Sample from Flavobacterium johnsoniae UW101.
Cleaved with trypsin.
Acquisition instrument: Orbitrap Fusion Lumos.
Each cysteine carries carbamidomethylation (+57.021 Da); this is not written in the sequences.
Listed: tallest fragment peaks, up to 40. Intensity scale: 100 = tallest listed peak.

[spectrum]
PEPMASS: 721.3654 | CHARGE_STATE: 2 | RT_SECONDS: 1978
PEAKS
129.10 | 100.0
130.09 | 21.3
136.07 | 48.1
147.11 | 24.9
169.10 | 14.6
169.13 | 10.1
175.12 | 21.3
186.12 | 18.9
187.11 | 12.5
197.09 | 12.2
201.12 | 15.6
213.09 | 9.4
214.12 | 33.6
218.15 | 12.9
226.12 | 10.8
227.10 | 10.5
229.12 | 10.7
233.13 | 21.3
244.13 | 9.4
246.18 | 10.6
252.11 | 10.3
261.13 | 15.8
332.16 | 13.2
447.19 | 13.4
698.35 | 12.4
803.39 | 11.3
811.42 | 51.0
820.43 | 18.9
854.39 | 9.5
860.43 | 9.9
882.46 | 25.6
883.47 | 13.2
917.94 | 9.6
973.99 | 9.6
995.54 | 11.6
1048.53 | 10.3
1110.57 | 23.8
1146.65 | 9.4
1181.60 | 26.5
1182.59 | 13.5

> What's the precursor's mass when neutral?
Applying (m/z − 1.00728) × 2 yields 1440.716 Da.

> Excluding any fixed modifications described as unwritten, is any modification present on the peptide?
Yes: oxidation on M1.

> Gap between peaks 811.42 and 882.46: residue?
For a gap of 71.04, the match is alanine (A), with residue mass 71.04.

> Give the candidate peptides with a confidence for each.
M[+15.9949]IADIAPAHISMR
Match probability: 99%

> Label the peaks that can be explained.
[(175.12, "y1"), (233.13, "a2"), (261.13, "b2"), (332.16, "b3"), (447.19, "b4"), (811.42, "y7"), (882.46, "y8"), (995.54, "y9"), (1110.57, "y10"), (1181.60, "y11")]

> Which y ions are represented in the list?
y1, y7, y8, y9, y10 and y11.

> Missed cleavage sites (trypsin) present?
No missed cleavages.